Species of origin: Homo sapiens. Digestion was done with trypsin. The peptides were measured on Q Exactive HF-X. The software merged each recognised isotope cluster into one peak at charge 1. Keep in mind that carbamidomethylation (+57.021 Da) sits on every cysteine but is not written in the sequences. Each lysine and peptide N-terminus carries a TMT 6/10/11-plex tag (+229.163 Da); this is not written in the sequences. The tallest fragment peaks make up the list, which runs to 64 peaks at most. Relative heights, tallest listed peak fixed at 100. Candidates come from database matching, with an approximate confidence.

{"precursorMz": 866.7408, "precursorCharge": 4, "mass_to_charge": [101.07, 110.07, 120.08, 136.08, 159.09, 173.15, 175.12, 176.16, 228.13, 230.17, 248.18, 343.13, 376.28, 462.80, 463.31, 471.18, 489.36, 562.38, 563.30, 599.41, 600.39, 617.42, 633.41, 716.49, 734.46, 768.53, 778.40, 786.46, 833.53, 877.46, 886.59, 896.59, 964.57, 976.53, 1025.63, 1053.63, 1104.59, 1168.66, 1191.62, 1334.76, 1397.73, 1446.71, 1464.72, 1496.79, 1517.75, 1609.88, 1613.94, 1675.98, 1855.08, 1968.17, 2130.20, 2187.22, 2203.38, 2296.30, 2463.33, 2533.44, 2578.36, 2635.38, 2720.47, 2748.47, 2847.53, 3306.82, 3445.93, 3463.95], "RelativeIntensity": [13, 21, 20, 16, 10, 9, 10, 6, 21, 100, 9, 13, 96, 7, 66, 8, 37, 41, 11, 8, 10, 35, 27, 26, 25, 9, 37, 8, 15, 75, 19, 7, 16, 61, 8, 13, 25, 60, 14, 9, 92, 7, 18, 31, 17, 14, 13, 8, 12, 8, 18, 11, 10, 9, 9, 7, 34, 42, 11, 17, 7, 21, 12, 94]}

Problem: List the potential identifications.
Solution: IRPTVQEDGGDVIYKGFEDGIVQLK, probability 99%

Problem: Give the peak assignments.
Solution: 376.28 (y1+ +K); 489.36 (y2+ +L); 617.42 (y3+ +Q); 716.49 (y4+ +V); 886.59 (y6+ +GI); 1334.76 (y10+); 1855.08 (y12+ +YK); 1968.17 (y13+ +I); 2296.30 (y17+); 462.80 (b6++); 1053.63 (b7+ +E); 1168.66 (b8+ +D); 1397.73 (b11+ +GGD); 1496.79 (b12+ +V); 1609.88 (b13+ +I); 2130.20 (b15+ +YK); 2187.22 (b16+ +G); 2463.33 (b18+ +FE); 2578.36 (b19+ +D); 2635.38 (b20+ +G); 2748.47 (b21+ +I); 2847.53 (b22+ +V); 599.41 (y3-H2O+); 600.39 (y3-NH3+); 1025.63 (a7+); 2720.47 (a21+); 3463.95 (precursor+); 228.13 (internal VQ); 101.07 (immonium Q); 120.08 (immonium F); 136.08 (immonium Y); 230.17 (intact tag)